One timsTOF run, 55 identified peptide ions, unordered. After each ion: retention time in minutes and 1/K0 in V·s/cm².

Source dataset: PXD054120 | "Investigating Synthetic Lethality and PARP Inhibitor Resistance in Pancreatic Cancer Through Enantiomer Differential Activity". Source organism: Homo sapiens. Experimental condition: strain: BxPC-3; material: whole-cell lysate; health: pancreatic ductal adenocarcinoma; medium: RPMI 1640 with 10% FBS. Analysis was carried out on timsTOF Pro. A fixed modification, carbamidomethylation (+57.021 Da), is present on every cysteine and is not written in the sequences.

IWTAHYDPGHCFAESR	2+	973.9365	27.3	1.166
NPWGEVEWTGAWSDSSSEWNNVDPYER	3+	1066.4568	58.5	1.032
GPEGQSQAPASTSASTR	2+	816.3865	13.7	1.017
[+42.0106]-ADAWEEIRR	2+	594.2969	32.7	0.898
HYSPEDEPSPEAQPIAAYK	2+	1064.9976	26.4	1.167
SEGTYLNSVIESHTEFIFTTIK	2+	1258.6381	51.8	1.337
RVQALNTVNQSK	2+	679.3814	14.2	0.968
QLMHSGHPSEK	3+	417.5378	9.8	0.755
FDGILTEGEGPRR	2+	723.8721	26.3	0.998
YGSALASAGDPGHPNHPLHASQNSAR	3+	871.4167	17.4	1.069
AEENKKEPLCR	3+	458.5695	10.5	0.769
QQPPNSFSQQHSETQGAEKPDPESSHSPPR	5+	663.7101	17.1	0.952
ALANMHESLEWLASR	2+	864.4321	39.8	1.112
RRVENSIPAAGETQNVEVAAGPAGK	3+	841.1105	23.9	0.963
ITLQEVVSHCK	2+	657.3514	28.3	0.973
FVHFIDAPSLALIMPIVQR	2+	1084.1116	56.7	1.247
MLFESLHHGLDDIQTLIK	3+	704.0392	47.5	0.947
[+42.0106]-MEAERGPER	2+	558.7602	17.2	0.839
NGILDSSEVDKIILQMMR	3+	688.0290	58.6	0.955
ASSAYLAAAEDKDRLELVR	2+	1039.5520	31.3	1.264
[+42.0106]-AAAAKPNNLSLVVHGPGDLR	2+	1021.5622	34.8	1.225
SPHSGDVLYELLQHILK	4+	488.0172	55.8	0.807
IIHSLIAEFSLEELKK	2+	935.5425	41.9	1.227
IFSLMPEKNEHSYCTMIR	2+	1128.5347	34.2	1.254
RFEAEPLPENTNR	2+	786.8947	21.8	1.003
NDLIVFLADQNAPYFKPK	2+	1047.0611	47.5	1.274
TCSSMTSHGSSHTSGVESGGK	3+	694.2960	7.8	0.887
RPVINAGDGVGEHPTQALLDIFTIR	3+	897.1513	47.8	1.001
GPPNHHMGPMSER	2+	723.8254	12.3	0.980
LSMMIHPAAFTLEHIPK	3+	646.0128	40.0	0.942
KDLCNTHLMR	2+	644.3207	15.1	0.944
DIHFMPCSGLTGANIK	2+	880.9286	37.6	1.099
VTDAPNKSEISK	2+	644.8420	13.2	0.958
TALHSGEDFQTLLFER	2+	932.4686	40.6	1.142
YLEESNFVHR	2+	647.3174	24.0	0.979
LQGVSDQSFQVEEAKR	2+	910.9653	25.6	1.119
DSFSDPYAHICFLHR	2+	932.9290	37.5	1.119
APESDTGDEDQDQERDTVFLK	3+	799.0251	27.1	0.951
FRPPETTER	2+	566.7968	15.7	0.876
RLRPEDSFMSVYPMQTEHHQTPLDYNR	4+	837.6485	33.1	1.004
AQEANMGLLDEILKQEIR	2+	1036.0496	49.9	1.282
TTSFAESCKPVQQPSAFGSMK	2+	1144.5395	28.4	1.230
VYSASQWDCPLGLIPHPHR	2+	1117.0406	40.2	1.231
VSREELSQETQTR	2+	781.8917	16.3	1.011
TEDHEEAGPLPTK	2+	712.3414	14.0	0.973
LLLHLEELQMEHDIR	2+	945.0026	38.7	1.228
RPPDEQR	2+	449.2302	6.5	0.772
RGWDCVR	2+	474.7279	15.7	0.802
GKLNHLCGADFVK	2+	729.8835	21.8	1.008
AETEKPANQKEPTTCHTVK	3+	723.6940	11.3	0.889
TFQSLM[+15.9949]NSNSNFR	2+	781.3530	20.0	1.079
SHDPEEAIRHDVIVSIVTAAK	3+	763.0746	39.1	0.924
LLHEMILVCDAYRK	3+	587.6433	32.0	0.889
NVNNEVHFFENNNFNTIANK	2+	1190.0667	36.8	1.253
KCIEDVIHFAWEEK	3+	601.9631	38.5	0.876